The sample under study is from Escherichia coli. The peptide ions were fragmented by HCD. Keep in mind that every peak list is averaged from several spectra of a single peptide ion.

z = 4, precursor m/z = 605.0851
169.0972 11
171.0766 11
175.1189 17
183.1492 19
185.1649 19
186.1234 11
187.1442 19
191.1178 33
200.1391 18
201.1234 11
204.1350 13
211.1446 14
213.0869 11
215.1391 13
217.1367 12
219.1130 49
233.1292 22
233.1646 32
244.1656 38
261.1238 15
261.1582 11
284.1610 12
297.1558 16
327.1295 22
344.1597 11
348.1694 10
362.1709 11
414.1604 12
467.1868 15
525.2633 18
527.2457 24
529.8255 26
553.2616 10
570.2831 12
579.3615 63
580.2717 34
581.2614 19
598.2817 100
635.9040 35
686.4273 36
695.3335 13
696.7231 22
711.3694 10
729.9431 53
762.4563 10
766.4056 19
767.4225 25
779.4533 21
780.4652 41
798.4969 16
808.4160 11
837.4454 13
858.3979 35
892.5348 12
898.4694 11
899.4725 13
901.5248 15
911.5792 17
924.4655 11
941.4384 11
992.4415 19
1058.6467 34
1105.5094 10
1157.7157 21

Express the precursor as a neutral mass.
Neutral mass = 4 × (m/z − 1.00728) = 2416.311 Da.

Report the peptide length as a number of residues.
22 residues.

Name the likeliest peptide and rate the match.
LPDNSAPYTSTIVFLVRKGNPK
Match confidence: firm

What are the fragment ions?
598.2817 is b6, 579.3615 is y10^2+, 729.9431 is y13^2+, 780.4652 is y14^2+, 244.1656 is y2, 686.4273 is y12^2+, 858.3979 is b8, 635.9040 is y11^2+, 1058.6467 is y9, 580.2717 is b6-H2O, 233.1646 is internal FL-CO, 529.8255 is y9^2+, 527.2457 is b5, 233.1292 is internal PY-CO, 327.1295 is internal PDN, 1157.7157 is y10, 183.1492 is a2, 187.1442 is internal TI-CO, 581.2614 is b6-NH3, 911.5792 is y8, 798.4969 is y7, 261.1238 is internal PY, 901.5248 is y16-H2O^2+, 211.1446 is b2, 215.1391 is internal TI, 695.3335 is b7, 570.2831 is a6, 414.1604 is internal PDNS, 941.4384 is b9-H2O, 213.0869 is internal PD, 344.1597 is internal PYT-H2O, 362.1709 is internal PYT, 261.1582 is internal FL, 169.0972 is internal AP, 186.1234 is internal KG